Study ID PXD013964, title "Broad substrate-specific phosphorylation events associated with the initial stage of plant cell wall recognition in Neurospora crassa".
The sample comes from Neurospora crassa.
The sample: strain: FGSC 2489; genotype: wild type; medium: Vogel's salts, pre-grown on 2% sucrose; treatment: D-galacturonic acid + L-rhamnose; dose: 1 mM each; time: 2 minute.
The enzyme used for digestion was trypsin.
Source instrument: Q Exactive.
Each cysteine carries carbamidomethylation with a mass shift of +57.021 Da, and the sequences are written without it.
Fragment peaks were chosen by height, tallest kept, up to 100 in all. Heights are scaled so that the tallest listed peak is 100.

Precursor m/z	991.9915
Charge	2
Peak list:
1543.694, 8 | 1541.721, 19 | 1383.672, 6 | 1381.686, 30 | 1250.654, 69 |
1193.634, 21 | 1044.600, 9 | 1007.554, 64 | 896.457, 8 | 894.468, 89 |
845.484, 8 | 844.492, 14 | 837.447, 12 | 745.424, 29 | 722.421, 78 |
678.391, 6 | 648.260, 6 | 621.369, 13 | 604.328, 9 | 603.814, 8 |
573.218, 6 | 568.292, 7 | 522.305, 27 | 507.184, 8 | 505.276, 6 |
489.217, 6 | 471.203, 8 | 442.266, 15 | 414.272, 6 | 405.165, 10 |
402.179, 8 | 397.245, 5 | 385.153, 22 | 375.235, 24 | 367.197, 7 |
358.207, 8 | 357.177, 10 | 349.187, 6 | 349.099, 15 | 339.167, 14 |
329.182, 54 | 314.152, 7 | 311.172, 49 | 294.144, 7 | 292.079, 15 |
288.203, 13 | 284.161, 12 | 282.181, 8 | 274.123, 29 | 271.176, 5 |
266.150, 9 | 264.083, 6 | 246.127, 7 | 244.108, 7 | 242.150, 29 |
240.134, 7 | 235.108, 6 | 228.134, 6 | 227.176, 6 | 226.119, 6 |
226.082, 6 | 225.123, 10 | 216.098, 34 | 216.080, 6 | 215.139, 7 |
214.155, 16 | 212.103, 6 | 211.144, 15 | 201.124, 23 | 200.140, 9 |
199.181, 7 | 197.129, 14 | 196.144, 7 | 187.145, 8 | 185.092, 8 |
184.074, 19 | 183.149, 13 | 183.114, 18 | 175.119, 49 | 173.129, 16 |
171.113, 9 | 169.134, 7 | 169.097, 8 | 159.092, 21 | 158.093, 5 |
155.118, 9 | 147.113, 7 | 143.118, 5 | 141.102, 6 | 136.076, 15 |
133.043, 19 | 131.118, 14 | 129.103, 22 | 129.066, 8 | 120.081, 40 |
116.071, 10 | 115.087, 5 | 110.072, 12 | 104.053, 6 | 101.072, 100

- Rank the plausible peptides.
  LSQLCMGWLGDTVFSIR - secure

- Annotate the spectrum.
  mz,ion
101.07,imm Q
104.05,imm M
120.08,imm F
133.04,imm C(cam)
143.12,LG-CO internal
158.09,y1-NH3
159.09,imm W
171.11,LG internal
173.13,a2
175.12,y1
183.11,b2-H2O
201.12,b2
214.16,QL-CO internal
216.10,SQ internal
235.11,FS internal
242.15,QL internal
244.11,GW internal
246.13,LC-CO internal
264.08,CM-CO internal
271.18,y2-NH3
274.12,LC internal
288.20,y2
292.08,CM internal
311.17,b3-H2O
329.18,b3
349.10,CMG internal
358.21,y3-NH3
375.24,y3
402.18,QLC internal
405.17,LCM internal
414.27,a4
442.27,b4
505.28,y4-NH3
522.31,y4
621.37,y5
722.42,y6
837.45,y7
894.47,y8
1007.55,y9
1193.63,y10
1250.65,y11
1381.69,y12
1541.72,y13

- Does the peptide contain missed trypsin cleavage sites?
  It has none.

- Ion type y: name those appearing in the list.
  y1, y2, y3, y4, y5, y6, y7, y8, y9, y10, y11, y12 and y13.